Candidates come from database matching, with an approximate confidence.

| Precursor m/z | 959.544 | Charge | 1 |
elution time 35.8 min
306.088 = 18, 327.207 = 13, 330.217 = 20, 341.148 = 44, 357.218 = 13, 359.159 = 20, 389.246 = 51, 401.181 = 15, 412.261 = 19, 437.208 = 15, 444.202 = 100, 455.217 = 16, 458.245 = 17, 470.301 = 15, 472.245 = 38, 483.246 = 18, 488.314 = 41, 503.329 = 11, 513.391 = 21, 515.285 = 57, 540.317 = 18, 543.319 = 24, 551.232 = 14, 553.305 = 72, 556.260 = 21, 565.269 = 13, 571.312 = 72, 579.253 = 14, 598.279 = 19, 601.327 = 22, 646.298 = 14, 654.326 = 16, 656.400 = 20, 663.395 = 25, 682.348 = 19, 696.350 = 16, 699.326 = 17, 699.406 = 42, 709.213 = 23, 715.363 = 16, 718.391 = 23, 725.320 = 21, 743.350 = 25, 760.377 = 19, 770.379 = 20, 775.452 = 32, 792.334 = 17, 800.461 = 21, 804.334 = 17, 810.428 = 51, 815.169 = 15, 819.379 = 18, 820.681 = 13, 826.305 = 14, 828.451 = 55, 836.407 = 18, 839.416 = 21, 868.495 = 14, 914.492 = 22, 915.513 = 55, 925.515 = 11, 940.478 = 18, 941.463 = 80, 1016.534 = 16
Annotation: 389.246: y3 +KEL, 488.314: y4 +V, 718.391: y6 +ET, 472.245: b4, 571.312: b5 +V, 699.406: b6 +K, 828.451: b7 +E, 470.301: y4-H2O, 455.217: b4-NH3, 553.305: b5-H2O, 810.428: b7-H2O, 543.319: a5, 800.461: a7, 341.148: QET-H2O internal, 357.218: VKE internal, 359.159: QET internal
Candidates:
1) LQETVKEL, 75%
2) SDGIVVKEL, 15%
More than one sequence is compatible with the scan.
Measured neutral mass: 958.537 Da

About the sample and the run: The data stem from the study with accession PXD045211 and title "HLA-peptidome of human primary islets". The sample is from Homo sapiens. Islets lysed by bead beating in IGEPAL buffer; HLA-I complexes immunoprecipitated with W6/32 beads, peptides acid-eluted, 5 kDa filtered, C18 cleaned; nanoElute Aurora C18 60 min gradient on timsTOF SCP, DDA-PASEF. Recorded for this sample: material: pancreatic islets; clinical group: non-diabetic donor; treatment: none (untreated); extract: HLA class I-bound peptides (W6/32 immunoprecipitation). Take into account that no protease digestion was applied to these peptides. Acquisition instrument: timsTOF SCP.